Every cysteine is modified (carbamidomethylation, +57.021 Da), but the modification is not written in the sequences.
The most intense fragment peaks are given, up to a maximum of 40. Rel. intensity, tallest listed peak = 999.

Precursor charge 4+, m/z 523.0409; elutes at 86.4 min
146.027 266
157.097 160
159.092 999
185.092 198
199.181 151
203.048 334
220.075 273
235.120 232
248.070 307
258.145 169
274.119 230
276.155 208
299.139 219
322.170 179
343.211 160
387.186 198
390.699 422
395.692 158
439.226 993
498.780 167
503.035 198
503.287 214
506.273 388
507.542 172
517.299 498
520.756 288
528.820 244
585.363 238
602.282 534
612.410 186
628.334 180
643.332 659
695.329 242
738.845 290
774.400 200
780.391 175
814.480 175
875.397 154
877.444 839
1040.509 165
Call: KLIGSIKPW(+31.99)LM(+15.99)EQLQEK
Confidence: 0.35
Precursor neutral mass: 2088.134 Da
Interpreted peaks:
mz,ion
159.092,imm. W
517.299,y4
276.155,y2
774.400,y6
387.186,y3-NH3
612.410,b6
628.334,y5-NH3
258.145,y2-H2O

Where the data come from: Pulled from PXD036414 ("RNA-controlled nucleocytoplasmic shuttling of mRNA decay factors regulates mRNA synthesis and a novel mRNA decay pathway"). The specimen is from Saccharomyces cerevisiae. Sample conditions: treatment: anti-FLAG pull-down (bait Xrn1-FLAG); extract: SDS-PAGE in-gel tryptic digest. The enzyme used for digestion was trypsin. Precursors were fragmented using HCD; instrument: Q Exactive.